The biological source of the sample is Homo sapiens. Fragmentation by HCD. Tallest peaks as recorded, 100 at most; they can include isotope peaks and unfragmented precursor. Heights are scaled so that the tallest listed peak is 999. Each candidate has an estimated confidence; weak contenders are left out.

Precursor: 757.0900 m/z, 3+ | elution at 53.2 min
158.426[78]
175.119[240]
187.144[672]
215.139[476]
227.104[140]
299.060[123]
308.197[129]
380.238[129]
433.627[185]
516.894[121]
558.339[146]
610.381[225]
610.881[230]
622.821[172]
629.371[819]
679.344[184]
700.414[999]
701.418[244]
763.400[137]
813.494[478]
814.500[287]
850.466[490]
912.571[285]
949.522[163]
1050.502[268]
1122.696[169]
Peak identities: y(1) (175.12), y(5) (558.34), y(6) (629.37), y(7) (700.41), y(8) (813.49), y(9) (912.57), y(11) (1122.70), y(12) 2+ (610.38), b(6) (679.34), b(9) (1050.50), b(11) 2+ (622.82), a(2) (215.14), int EP (227.10), int PPL (308.20), y(12) 2+ 13C (610.88), y(7) 13C (701.42), y(8) 13C (814.50)
First choice: ELHGIELEEPPLVLAAANVVR
How sure: 99%
Alternatives: none close
Mods: none; Elemental formula: C102H169N27O31; Theoretical neutral mass: 2268.2478 Da; Error: +0.2 ppm; Explained intensity: 72%; From protein: Proteasome subunit beta type-9 (PSMB9, P28065); Organism: Homo sapiens; Stretches of unproven order: E1-E6, L7-E9, A17-V20